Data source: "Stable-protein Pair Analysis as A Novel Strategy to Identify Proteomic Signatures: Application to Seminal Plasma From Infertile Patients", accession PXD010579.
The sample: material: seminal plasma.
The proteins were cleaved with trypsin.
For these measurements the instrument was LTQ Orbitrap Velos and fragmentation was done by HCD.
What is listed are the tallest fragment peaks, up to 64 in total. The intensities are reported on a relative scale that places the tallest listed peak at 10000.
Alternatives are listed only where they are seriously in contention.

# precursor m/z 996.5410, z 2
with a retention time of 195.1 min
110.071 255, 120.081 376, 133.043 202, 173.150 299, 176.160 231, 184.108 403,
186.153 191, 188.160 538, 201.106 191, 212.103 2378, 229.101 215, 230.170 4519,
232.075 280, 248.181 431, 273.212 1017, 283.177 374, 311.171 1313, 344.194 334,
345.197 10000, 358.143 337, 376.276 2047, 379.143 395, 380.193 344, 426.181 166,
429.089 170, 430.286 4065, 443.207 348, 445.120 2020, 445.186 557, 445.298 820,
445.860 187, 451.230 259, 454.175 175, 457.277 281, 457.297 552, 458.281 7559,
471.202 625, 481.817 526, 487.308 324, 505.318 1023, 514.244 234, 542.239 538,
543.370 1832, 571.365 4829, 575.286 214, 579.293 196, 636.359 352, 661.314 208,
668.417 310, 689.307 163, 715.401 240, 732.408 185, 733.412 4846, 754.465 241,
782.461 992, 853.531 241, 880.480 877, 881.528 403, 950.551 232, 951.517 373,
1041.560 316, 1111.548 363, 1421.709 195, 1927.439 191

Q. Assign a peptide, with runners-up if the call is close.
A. {"[+229.1629]-DLLPNVC[+57.0215]AFPMEK[+229.1629]": 0.99}

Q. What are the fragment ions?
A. 120.081 (imm F), 133.043 (imm C(cam)), 184.108 (internal PN-CO), 201.106 (internal PM-CO), 212.103 (internal PN), 229.101 (internal PM), 230.170 (cleaved tag), 232.075 (internal C[+57.0215]A), 311.171 (internal PNV), 345.197 (b1), 358.143 (internal PME), 376.276 (y1), 379.143 (internal C[+57.0215]AF), 430.286 (a2), 445.186 (internal NVC[+57.0215]A), 458.281 (b2), 471.202 (internal PNVC[+57.0215]), 487.308 (y2-H2O), 505.318 (y2), 542.239 (internal PNVC[+57.0215]A), 543.370 (a3), 571.365 (b3), 636.359 (y3), 668.417 (b4), 689.307 (internal PNVC[+57.0215]AF), 715.401 (y4-H2O), 733.412 (y4), 754.465 (a5), 782.461 (b5), 853.531 (a6), 880.480 (y5), 881.528 (b6), 951.517 (y6), 1041.560 (b7), 1111.548 (y7), 1421.709 (y10)

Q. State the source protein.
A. Kunitz-type protease inhibitor 3 (SPINT3, P49223), residues 30 to 42.

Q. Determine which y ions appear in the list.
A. y1, y2, y3, y4, y5, y6, y7 and y10.